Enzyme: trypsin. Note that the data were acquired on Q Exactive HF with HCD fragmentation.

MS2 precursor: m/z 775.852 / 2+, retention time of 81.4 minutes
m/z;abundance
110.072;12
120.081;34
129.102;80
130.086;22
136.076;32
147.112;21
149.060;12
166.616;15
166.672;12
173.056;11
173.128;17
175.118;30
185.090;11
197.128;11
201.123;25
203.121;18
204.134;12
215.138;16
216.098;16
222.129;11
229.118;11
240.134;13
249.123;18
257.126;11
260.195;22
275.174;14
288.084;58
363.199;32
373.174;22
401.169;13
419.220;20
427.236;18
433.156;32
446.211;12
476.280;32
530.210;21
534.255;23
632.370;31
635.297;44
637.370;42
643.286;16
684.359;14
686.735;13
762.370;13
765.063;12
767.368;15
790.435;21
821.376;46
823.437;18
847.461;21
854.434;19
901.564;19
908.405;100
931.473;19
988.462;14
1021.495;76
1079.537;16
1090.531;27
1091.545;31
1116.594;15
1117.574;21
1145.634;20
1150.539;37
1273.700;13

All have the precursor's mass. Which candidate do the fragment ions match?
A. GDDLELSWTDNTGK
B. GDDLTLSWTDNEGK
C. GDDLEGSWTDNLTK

A = GDDLELSWTDNTGK.

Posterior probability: 0.99
Labelled peaks: 908.405: y8; 129.102: y1-H2O; 1021.495: y9; 288.084: b3; 821.376: y7; 635.297: y6; 1150.539: y10; 534.255: y5; 130.086: y1-NH3; 373.174: a4; 147.112: y1; 530.210: b5; 419.220: y4; 643.286: b6; 401.169: b4; 204.134: y2; 173.056: b2